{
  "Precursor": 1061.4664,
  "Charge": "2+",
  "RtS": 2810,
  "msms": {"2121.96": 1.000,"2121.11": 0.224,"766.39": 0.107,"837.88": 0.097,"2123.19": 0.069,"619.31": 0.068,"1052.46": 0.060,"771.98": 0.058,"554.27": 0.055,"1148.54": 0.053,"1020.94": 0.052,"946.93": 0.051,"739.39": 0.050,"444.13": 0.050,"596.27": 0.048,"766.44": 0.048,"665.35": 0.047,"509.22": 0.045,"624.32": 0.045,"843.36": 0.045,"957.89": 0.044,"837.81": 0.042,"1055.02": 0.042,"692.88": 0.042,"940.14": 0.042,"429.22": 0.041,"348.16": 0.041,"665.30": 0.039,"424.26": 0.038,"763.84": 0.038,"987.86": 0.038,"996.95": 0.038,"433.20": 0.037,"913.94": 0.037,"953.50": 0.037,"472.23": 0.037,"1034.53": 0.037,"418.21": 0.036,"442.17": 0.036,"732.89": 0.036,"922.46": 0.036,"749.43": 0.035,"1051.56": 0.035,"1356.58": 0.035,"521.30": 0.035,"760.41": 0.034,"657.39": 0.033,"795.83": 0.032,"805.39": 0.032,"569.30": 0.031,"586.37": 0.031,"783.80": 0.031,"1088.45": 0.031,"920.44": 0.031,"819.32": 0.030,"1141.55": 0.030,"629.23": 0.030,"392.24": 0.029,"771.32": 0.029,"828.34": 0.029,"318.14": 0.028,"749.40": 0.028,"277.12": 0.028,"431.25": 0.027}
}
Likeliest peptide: FEATFGLGNVEENC(cam)YM(ox)PK [90%]
Modified residues: carbamidomethylation on C14 and oxidation on M16 | Formula: C93H136N22O31S2 | Calculated mass: 2120.9183 Da | Explained intensity: 41% | Backbone bonds with an ion: 6 of 17 | Observed mass: 2120.918 Da | Stretches of unproven order: F1-E2, T4-F5, G6-L7, G8-E12, N13-C14, Y15-K18
Fragment assignments: 277.12 -> b2; 348.16 -> b3; 554.27 -> y4; 596.27 -> b5; 763.84 -> y13^2; 766.39 -> b7; 805.39 -> b8-H2O; 828.34 -> y6; 920.44 -> b9-NH3; 1052.46 -> prec-H2O^2; 1148.54 -> b11-NH3; 1356.58 -> y11; 2121.96 -> prec

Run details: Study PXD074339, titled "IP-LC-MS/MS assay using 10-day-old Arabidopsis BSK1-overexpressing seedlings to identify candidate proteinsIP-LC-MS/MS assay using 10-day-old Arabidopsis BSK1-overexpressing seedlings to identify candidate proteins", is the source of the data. Species sampled: Arabidopsis thaliana. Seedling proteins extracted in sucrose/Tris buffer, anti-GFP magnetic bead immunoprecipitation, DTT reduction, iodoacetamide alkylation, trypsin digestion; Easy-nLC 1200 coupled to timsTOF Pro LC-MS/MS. Recorded for this sample: material: seedlings; time: 10 days; extract: anti-GFP immunoprecipitation. Proteolysis: trypsin. The spectra come from timsTOF Pro, and fragmentation was by CID.